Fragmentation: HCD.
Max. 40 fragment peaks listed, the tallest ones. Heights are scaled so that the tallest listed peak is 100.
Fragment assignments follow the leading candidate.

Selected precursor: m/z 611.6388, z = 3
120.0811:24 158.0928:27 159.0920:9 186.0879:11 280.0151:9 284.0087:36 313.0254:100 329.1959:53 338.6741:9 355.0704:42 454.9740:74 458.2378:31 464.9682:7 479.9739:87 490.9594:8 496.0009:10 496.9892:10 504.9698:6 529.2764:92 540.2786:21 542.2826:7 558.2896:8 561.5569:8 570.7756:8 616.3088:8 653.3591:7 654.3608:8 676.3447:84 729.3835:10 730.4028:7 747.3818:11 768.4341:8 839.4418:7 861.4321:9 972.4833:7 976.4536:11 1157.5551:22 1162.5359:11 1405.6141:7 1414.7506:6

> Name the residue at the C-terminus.
Arginine (R)

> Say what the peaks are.
y5 (529.2764) | y6 (676.3447) | y3 (329.1959) | y4 (458.2378) | a2 (158.0928) | imm(F) (120.0811) | b11 (1157.5551) | b6-H2O (540.2786) | y9 (976.4536) | y7 (747.3818) | b2 (186.0879) | y10 (1162.5359) | imm(W) (159.0920) | y6++ (338.6741) | y8 (861.4321) | b6 (558.2896) | b9 (972.4833) | b7-H2O (653.3591) | b8-H2O (839.4418)

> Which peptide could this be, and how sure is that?
NATATVLWDNAFAEPGR
Certainty: almost certain, 99%

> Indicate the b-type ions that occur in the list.
b2, b6, b9 and b11.